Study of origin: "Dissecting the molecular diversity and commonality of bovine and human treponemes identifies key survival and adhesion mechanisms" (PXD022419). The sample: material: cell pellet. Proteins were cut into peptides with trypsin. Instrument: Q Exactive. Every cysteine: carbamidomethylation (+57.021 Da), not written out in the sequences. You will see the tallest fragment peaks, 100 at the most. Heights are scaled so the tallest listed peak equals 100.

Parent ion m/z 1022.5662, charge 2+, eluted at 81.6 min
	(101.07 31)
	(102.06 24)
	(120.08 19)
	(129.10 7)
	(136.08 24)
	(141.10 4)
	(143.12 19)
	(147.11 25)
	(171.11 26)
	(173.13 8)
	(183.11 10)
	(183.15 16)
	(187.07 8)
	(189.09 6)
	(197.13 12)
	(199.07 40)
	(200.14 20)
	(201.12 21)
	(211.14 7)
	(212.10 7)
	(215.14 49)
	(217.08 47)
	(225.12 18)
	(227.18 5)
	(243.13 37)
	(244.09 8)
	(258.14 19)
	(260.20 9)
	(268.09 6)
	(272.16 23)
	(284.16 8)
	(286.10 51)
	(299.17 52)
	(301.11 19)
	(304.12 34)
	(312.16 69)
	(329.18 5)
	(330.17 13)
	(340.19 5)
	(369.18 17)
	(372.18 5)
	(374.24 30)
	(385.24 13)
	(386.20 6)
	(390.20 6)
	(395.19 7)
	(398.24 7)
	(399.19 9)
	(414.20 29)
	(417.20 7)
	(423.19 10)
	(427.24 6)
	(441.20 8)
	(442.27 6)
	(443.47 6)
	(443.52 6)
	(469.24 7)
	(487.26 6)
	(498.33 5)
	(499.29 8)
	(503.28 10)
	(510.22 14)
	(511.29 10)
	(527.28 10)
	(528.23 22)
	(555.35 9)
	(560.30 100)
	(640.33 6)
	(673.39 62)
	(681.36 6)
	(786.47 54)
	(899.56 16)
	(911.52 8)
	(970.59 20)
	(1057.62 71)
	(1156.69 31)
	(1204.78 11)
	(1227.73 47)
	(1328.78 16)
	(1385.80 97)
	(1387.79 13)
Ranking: {"ELSESLGTAVSAILLGENIK": 0.99}
Calculated monoisotopic mass: 2043.1100 Da
Mass error: +3.9 ppm
Explained intensity: 75%
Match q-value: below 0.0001
Measured neutral mass: 2043.118 Da
Residues the ladder does not order: E1-L2, E4-L6
Fragment ions: 560.30 [y_5], 1385.80 [y_14], 1057.62 [y_10], 312.16 [b_3-18], 673.39 [y_6], 786.47 [y_7], 286.10 [int(SES-18)], 215.14 [a_2], 217.08 [int(SE)], 1227.73 [y_12], 199.07 [int(SE-18)], 243.13 [b_2], 304.12 [int(SES)], 1156.69 [y_11], 374.24 [y_3], 414.20 [int(LGEN)], 171.11 [int(LG)], 147.11 [y_1], 102.06 [a_1], 272.16 [int(LGT)], 528.23 [b_5-18], 201.12 [int(LS)], 970.59 [y_9], 258.14 [int(SLG)], 301.11 [int(GEN)], 143.12 [int(LG-28)], 225.12 [b_2-18], 1328.78 [y_13], 899.56 [y_8], 330.17 [b_3], 385.24 [int(SAIL)], 183.11 [int(LS-18)], 503.28 [y_4], 260.20 [y_2], 173.13 [int(LS-28)], 187.07 [int(GE)], 441.20 [b_4-18], 244.09 [int(EN)], 417.20 [int(LSES)], 129.10 [y_1-18], 189.09 [int(SE-28)], 329.18 [int(GTAV)], 227.18 [int(IL)]